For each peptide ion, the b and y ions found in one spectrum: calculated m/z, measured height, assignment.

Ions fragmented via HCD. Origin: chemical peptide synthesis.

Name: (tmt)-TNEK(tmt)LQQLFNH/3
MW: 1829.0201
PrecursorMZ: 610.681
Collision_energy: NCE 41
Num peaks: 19
156.077 999 y1
270.120 200 y2
331.218 60 b1
417.188 50 y3
445.261 80 b2
466.284 509 b4^2
522.826 400 b5^2
530.272 10 y4
574.303 110 b3
586.856 749 b6^2
628.869 50 y8^2
650.885 949 b7^2
707.427 240 b8^2
780.961 40 b9^2
837.983 40 b10^2
931.561 20 b4
1044.645 20 b5
1172.704 30 b6
1256.731 30 y8

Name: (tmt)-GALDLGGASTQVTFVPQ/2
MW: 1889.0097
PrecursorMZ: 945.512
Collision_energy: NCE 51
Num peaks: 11
147.076 190 y1
244.129 280 y2
287.192 100 b1
358.229 220 b2
471.313 140 b3
586.340 999 b4
699.424 120 b5
756.445 170 b6
813.467 300 b7
884.504 90 b8
971.536 30 b9

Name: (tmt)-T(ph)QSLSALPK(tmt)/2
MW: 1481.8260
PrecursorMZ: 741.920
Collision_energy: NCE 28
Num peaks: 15
376.276 70 y1
411.184 270 b1
473.328 999 y2
539.243 40 b2
586.413 140 y3
626.275 30 b3
657.450 110 y4
739.359 60 b4
744.482 190 y5
826.391 20 b5
857.566 60 y6
897.428 40 b6
944.598 80 y7
1010.512 160 b7
1072.656 110 y8

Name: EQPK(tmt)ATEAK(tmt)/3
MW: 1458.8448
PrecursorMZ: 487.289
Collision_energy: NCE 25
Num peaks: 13
258.108 130 b2
339.205 20 y4^2
356.713 10 b4^2
376.276 120 y1
392.232 40 b5^2
442.756 40 b6^2
447.313 210 y2
507.277 20 b7^2
553.353 20 y6^2
576.355 210 y3
601.879 999 y7^2
677.403 170 y4
748.440 80 y5

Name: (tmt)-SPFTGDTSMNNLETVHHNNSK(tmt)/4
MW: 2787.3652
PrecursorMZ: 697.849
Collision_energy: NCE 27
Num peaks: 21
317.202 222 b1
376.276 333 y1
414.730 111 y5^2
463.308 111 y2
483.259 555 y6^2
561.323 555 b3
583.317 555 y8^2
647.839 777 y9^2
662.371 333 b4
691.394 222 y4
704.381 555 y10^2
719.393 222 b5
761.402 555 y11^2
818.424 999 y12^2
828.453 333 y5
834.419 666 b6
883.944 222 y13^2
927.460 333 y14^2
935.467 222 b7
965.511 222 y6
1022.499 222 b8

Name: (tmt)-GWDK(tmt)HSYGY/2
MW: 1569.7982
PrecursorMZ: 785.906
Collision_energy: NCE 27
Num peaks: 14
287.192 90 b1
473.271 130 b2
541.811 719 b5^2
585.327 719 b6^2
588.298 989 b3
626.257 120 y5
642.814 30 y8^2
666.859 729 b7^2
695.369 609 b8^2
945.556 120 b4
983.515 999 y6
1082.615 40 b5
1098.542 120 y7
1284.621 110 y8

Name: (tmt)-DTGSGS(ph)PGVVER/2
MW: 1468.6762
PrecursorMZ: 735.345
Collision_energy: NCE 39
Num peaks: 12
175.119 879 y1
304.162 120 y2
345.197 450 b1
403.230 160 y3
446.245 140 b2
502.298 50 y4
503.266 110 b3
559.320 30 y5
590.298 170 b4
647.320 160 b5
656.373 999 y6
968.392 20 b8